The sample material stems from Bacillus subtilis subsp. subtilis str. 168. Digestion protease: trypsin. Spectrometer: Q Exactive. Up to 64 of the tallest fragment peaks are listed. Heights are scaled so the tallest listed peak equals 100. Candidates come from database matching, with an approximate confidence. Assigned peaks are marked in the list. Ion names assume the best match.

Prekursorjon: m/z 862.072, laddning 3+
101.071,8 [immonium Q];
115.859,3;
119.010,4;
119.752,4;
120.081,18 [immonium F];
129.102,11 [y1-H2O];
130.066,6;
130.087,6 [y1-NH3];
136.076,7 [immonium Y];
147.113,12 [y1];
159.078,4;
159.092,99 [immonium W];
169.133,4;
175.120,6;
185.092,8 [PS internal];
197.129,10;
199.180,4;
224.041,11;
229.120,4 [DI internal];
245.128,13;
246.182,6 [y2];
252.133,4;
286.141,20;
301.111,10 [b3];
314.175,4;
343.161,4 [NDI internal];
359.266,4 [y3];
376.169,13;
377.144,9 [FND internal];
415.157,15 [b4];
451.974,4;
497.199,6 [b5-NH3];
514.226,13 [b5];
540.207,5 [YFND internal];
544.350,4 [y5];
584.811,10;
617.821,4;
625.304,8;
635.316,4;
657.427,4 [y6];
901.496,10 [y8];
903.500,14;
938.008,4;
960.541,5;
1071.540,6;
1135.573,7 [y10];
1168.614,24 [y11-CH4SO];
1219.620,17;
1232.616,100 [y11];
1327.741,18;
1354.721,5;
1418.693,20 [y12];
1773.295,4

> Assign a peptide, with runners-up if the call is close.
1) DGQNVYFNDIWPSM(ox)DEINALVK (0.99)

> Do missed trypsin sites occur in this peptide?
Count: 0.

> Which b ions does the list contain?
b3, b4 and b5.